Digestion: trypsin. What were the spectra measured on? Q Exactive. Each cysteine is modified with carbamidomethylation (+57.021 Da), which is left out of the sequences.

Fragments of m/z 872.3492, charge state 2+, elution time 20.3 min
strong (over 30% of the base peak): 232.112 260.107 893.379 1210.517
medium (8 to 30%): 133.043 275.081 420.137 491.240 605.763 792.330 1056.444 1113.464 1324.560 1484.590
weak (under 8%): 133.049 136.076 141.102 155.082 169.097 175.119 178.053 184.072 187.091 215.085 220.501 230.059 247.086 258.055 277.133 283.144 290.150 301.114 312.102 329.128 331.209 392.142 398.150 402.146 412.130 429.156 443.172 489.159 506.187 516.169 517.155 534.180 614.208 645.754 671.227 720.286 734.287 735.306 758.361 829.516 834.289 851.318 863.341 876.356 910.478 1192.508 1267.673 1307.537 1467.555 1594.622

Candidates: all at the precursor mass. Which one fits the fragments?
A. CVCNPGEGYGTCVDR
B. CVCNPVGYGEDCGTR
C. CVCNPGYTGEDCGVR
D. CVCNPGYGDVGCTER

CVCNPGYTGEDCGVR, choice C. Match counts for b and y ions: 12 for A, 10 for B, 16 for C and 13 for D.

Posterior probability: 99%
Matched peaks:
133.043,a1
136.076,imm Y
155.082,internal PG
175.119,y1
232.112,a2
247.086,internal CN-28
260.107,b2
275.081,internal CN
331.209,y3
392.142,a3
420.137,b3
429.156,internal CNPG
491.240,y4
506.187,a4
516.169,b4-18
517.155,b4-17
534.180,b4
605.763,y11^2+
614.208,b5-17
671.227,b6-17
734.287,y13-17^2+
735.306,y6
792.330,y7
834.289,b7-17
851.318,b7
863.341,p-18^2+
876.356,y8-17
893.379,y8
1056.444,y9
1113.464,y10
1192.508,y11-18
1210.517,y11
1307.537,y12-17
1324.560,y12
1467.555,y13-17
1484.590,y13